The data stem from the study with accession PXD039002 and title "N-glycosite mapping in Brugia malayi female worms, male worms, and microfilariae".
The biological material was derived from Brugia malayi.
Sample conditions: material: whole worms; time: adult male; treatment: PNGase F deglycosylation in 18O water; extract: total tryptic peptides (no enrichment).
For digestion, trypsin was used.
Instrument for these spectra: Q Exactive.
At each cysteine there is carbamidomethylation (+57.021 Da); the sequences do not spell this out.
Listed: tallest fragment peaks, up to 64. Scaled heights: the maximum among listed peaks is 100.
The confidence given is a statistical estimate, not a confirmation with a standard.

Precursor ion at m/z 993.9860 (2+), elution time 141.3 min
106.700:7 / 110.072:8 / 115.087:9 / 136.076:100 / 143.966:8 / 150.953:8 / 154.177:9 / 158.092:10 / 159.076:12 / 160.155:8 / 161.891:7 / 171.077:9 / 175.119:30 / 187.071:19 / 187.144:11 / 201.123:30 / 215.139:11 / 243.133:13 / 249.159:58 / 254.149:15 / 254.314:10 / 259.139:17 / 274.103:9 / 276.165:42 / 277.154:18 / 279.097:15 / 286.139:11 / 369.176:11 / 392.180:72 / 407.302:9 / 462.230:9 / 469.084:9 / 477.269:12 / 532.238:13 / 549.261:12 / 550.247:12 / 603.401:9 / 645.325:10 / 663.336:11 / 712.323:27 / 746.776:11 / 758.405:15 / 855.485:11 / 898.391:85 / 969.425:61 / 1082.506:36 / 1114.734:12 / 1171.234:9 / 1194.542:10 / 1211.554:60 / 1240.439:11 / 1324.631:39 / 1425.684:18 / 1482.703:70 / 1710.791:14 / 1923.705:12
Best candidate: LYDIGTIELAGEYSGETR
Estimated probability: 0.99
Also possible: none close
Formula: C87H135N21O32 | Monoisotopic mass: 1985.9582 Da | Cleavages seen: 14 of 17 | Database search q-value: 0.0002 | Source protein: Bm2684 (bma-ttr-5.1, A0A0K0J707) | Location: 125-142 | Neutral mass: 1985.957 Da
Fragment annotation:
* 175.119 = y1
* 276.165 = y2
* 462.230 = y4
* 549.261 = y5
* 712.323 = y6
* 898.391 = y8
* 969.425 = y9
* 1082.506 = y10
* 1211.554 = y11
* 1324.631 = y12
* 1425.684 = y13
* 1482.703 = y14
* 277.154 = b2
* 392.180 = b3
* 663.336 = b6
* 158.092 = y1-NH3
* 532.238 = y5-NH3
* 645.325 = b6-H2O
* 758.405 = b7-H2O
* 249.159 = a2
* 159.076 = GT internal
* 187.071 = GE internal
* 187.144 = TI-CO internal
* 215.139 = TI internal
* 243.133 = IE internal
* 274.103 = SGE internal
* 279.097 = YD internal
* 286.139 = DIG internal
* 136.076 = immonium Y